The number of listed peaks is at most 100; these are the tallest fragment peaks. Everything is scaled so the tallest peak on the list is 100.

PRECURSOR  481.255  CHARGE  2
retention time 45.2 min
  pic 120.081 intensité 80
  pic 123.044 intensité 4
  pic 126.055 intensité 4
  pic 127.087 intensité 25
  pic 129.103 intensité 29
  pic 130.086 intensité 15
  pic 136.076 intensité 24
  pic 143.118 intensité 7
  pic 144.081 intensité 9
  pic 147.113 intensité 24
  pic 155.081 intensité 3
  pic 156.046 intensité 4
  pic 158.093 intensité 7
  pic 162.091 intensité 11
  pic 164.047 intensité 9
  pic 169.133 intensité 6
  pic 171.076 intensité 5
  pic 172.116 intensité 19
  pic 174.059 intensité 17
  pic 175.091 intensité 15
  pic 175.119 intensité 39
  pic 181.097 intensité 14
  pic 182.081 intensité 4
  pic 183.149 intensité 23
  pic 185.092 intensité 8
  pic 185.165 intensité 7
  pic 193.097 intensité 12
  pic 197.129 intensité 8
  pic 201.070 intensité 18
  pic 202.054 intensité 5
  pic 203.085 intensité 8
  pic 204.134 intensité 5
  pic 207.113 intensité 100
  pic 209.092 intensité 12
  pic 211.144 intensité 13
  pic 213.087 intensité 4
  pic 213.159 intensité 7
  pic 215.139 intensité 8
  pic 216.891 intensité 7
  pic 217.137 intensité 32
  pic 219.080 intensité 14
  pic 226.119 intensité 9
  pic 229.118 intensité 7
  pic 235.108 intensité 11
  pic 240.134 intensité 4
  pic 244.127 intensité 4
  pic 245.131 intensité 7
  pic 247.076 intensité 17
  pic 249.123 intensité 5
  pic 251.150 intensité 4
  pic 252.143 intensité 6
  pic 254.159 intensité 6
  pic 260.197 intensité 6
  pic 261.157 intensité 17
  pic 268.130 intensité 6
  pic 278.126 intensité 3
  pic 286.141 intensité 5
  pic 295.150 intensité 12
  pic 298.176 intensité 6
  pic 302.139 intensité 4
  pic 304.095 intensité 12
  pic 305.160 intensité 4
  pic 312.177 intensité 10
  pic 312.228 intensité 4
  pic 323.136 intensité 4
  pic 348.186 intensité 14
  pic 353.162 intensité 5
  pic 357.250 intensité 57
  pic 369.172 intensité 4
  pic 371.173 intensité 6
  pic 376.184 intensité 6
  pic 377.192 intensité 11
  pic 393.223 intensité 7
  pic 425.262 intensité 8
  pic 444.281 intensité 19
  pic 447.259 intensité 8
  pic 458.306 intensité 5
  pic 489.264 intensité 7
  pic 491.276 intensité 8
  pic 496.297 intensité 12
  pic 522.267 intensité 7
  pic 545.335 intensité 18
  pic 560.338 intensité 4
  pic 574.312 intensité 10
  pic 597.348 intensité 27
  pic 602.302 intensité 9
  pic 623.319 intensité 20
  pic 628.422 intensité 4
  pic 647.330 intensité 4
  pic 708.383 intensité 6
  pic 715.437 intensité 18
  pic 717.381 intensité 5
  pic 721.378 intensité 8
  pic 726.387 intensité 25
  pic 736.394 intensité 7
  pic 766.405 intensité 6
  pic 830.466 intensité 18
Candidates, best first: {"MDGITSPIK": "99%"}
Formula: C41H72N10O14S; Bond coverage: 8 of 8; Organism: Proteus mirabilis; Precursor neutral mass: 960.495 Da; Order not fixed by the main ion series: none
Fragment ions: 129.103 (y1-H2O); 130.086 (y1-NH3); 147.113 (y1); 219.080 (a2); 247.076 (b2); 260.197 (y2); 304.095 (b3); 357.250 (y3); 444.281 (y4); 545.335 (y5); 715.437 (y7); 830.466 (y8)
Another precursor seems to contribute: AMVVLVSGGK (2+), giving 203.085 (b2); 204.134 (y2); 261.157 (y3); 348.186 (y4); 447.259 (y5); 560.338 (y6)

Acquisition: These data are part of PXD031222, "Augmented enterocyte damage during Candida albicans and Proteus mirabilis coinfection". The study's record names Candida albicans and Proteus mirabilis HI4320. Enzyme used for proteolysis: trypsin. The spectra were recorded on Q Exactive HF.